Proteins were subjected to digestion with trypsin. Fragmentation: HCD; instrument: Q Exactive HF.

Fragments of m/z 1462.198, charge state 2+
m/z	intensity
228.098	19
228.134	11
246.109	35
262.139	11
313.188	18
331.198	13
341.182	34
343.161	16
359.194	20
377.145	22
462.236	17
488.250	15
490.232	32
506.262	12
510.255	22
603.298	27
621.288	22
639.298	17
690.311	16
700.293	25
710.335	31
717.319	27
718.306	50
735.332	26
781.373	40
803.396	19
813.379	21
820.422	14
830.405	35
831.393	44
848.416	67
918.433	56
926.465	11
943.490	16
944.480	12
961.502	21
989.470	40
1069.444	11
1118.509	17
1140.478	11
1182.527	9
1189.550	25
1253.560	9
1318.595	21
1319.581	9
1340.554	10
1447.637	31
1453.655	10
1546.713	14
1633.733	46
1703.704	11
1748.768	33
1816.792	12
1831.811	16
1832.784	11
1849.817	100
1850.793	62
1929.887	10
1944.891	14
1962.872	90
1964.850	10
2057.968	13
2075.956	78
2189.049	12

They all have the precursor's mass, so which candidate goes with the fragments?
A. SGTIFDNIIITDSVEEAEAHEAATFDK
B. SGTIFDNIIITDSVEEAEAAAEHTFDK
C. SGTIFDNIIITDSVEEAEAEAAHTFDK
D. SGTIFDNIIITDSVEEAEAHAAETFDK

Choose D, SGTIFDNIIITDSVEEAEAHAAETFDK. Matched ions (b and y): 23 for A, 22 for B, 22 for C and 25 for D.

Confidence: near certain
Assignments: y17 at 1849.817, y18 at 1962.872, y19 at 2075.956, b8 at 848.416, y8 at 918.433, b7-NH3 at 718.306, y15 at 1633.733, b8-NH3 at 831.393, y9 at 989.470, y7 at 781.373, b3 at 246.109, b8-H2O at 830.405, b4-H2O at 341.182, y16 at 1748.768, int IFDN at 490.232, y6 at 710.335, y13 at 1447.637, b7-H2O at 717.319, b7 at 735.332, y11 at 1189.550, int FDN at 377.145, b6 at 621.288, y4 at 510.255, y12 at 1318.595, b9 at 961.502, b4 at 359.194, b3-H2O at 228.098, y10 at 1118.509, y5 at 639.298, y17-H2O at 1831.811, b9-H2O at 943.490, int DNI at 343.161, b5-H2O at 488.250, a8 at 820.422, y14 at 1546.713, y18-H2O at 1944.891, a4 at 331.198, y19-H2O at 2057.968, y20 at 2189.049, b9-NH3 at 944.480, b5 at 506.262, y2 at 262.139, y17-NH3 at 1832.784, int NI at 228.134